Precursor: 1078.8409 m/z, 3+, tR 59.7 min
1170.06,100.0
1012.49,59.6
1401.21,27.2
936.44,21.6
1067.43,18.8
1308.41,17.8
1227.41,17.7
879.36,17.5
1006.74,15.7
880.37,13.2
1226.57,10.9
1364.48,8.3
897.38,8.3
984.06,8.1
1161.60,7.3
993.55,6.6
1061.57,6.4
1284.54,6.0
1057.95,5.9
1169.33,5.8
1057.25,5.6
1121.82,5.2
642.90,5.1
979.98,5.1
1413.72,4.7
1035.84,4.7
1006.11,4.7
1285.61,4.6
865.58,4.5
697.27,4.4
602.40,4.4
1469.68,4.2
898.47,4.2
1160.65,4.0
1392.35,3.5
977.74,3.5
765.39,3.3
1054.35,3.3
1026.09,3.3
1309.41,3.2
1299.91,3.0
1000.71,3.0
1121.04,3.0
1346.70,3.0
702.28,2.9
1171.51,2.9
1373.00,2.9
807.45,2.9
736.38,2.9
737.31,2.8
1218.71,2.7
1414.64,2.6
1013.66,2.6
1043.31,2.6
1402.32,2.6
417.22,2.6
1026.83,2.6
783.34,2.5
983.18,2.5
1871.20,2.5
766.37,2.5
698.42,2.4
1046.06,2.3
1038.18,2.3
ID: EAPHGQYNPPTGDGSLSIEGFSKENQGVYR
How sure: 90%
Alternatives: none in contention
Mods: none; Formula: C140H208N40O49; Theoretical neutral mass: 3233.5014 Da; Intensity explained: 57%; From protein: Myomesin-3 (Myom3, A2ABU4); Organism: Mus musculus; Stretches of unproven order: E1-A2, P3-Q6, P10-D13, G14-L16, S17-I18, F21-E24, N25-R30
Fragment ions:
1170.06,100.0 y22++
1012.49,59.6 y28+++
1401.21,27.2 ?
936.44,21.6 y17++
1067.43,18.8 ?
1308.41,17.8 y24++
1227.41,17.7 y10
879.36,17.5 b8-H2O
1006.74,15.7 ?
880.37,13.2 ?
1226.57,10.9 y23++
1364.48,8.3 b13
897.38,8.3 b8
984.06,8.1 ?
1161.60,7.3 ?
993.55,6.6 ?
1061.57,6.4 ?
1284.54,6.0 y11
1057.95,5.9 ?
1169.33,5.8 ?
1057.25,5.6 ?
1121.82,5.2 ?
642.90,5.1 y11++
979.98,5.1 ?
1413.72,4.7 y12
1035.84,4.7 ?
1006.11,4.7 ?
1285.61,4.6 y11 13C
865.58,4.5 ?
697.27,4.4 ?
602.40,4.4 ?
1469.68,4.2 ?
898.47,4.2 b8 13C
1160.65,4.0 ?
1392.35,3.5 ?
977.74,3.5 ?
765.39,3.3 b7-H2O
1054.35,3.3 ?
1026.09,3.3 ?
1309.41,3.2 ?
1299.91,3.0 ?
1000.71,3.0 ?
1121.04,3.0 y21++
1346.70,3.0 ?
702.28,2.9 ?
1171.51,2.9 ?
1373.00,2.9 ?
807.45,2.9 y14++
736.38,2.9 y6
737.31,2.8 ?
1218.71,2.7 ?
1414.64,2.6 y12 13C
1013.66,2.6 ?
1043.31,2.6 ?
1402.32,2.6 ?
417.22,2.6 b4-H2O
1026.83,2.6 ?
783.34,2.5 b7
983.18,2.5 ?
1871.20,2.5 ?
766.37,2.5 ?
698.42,2.4 ?
1046.06,2.3 ?
1038.18,2.3 ?

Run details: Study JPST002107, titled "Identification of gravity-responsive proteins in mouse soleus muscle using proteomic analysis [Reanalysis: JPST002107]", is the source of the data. The material is from Mus musculus. For digestion, trypsin was used. Instrument and fragmentation method: LTQ Orbitrap Elite, CID. MS2 resolution: low (0.5 m/z tolerance).